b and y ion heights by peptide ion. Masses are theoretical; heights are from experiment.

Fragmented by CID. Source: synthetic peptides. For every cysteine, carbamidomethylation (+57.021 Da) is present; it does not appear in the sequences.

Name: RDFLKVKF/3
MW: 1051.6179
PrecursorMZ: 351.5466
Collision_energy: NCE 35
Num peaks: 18
147.594 2 y2^2
166.086 44 y1
261.176 15 y4^2
266.648 1 b4^2
272.135 83 b2
294.181 8 y2
317.718 13 y5^2
330.695 12 b5^2
380.229 16 b6^2
391.252 76 y6^2
393.250 29 y3
419.204 57 b3
444.277 100 b7^2
521.345 37 y4
532.288 43 b4
634.429 6 y5
660.383 18 b5
759.451 16 b6

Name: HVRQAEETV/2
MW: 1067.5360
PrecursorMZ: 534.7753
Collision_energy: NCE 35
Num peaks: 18
219.134 5 y2
237.135 6 b2
296.669 1 b5^2
348.177 2 y3
361.191 12 b6^2
393.236 3 b3
416.712 5 y7^2
425.712 44 b7^2
466.246 5 y8^2
476.236 100 b8^2
477.219 36 y4
521.294 3 b4
592.331 6 b5
721.374 13 b6
832.416 13 y7
850.417 16 b7
931.484 9 y8
951.464 1 b8

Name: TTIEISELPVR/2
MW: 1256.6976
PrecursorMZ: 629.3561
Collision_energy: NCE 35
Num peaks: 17
203.103 3 b2
274.187 1 y2
316.187 3 b3
371.240 92 y3
445.229 25 b4
484.324 51 y4
528.308 30 y9^2
558.313 25 b5
613.367 30 y5
645.345 5 b6
700.399 100 y6
774.388 13 b7
813.483 44 y7
887.472 24 b8
942.525 32 y8
1055.609 14 y9
1083.593 3 b10

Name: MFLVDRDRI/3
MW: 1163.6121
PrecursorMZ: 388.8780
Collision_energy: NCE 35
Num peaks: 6
279.116 11 b2
280.169 39 y4^2
337.683 1 y5^2
443.759 100 y7^2
517.266 85 b8^2
606.296 5 b5

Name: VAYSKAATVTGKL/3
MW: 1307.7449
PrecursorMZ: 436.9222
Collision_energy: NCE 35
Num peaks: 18
171.113 13 b2
259.171 2 y5^2
309.695 1 y6^2
317.218 4 y3
334.176 1 b3
380.732 2 y8^2
396.716 2 b8^2
418.266 14 y4
421.208 2 b4
488.295 9 y10^2
496.774 3 b10^2
517.334 3 y5
569.827 100 y11^2
589.332 2 b12^2
605.346 30 y12^2
618.382 1 y6
691.377 1 b7
792.425 3 b8

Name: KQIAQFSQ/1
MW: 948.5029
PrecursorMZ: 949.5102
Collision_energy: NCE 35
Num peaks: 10
370.245 6 b3
381.177 6 y3
441.282 17 b4
509.235 8 y4
569.341 26 b5
580.273 9 y5
693.357 15 y6
716.409 86 b6
803.441 100 b7
821.415 25 y7

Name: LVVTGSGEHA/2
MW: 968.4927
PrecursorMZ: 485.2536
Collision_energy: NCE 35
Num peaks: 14
213.160 38 b2
312.228 14 b3
356.156 2 y3
379.177 18 y8^2
413.276 20 b4
428.712 2 y9^2
440.730 7 b9^2
470.297 9 b5
500.210 6 y5
557.329 30 b6
614.351 1 b7
658.279 44 y7
757.348 100 y8
856.416 1 y9

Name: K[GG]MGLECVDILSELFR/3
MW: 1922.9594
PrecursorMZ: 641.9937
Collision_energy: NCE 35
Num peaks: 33
322.187 43 y2
326.177 2 y5^2
374.186 6 b2
382.719 8 y6^2
417.186 3 b6^2
431.207 3 b3
435.271 30 y3
439.261 5 y7^2
466.720 16 b7^2
496.774 3 y8^2
524.234 23 b8^2
544.291 8 b4
546.308 7 y9^2
564.314 52 y4
580.776 72 b9^2
626.324 24 y10^2
651.346 100 y5
673.334 8 b5
680.834 21 b11^2
690.845 8 y11^2
745.355 25 b12^2
747.387 4 y12^2
764.430 56 y6
775.898 5 y13^2
801.897 62 b13^2
833.364 13 b6
841.418 16 y14^2
875.431 31 b14^2
877.514 7 y7
932.433 11 b7
992.541 18 y8
1047.460 8 b8
1160.544 5 b9

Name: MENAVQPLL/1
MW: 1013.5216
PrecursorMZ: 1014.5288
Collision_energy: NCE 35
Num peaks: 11
342.239 4 y3
375.133 4 b3
446.170 11 b4
470.297 25 y4
545.239 25 b5
569.366 3 y5
640.403 1 y6
673.297 100 b6
754.446 5 y7
770.350 4 b7
883.434 42 b8

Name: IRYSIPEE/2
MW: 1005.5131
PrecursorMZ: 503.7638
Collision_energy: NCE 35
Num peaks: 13
148.060 2 y1
270.192 1 b2
317.190 2 b5^2
365.716 3 b6^2
374.156 95 y3
430.237 3 b7^2
447.222 1 y7^2
487.240 2 y4
520.288 2 b4
633.372 100 b5
730.425 1 b6
737.335 2 y6
859.467 12 b7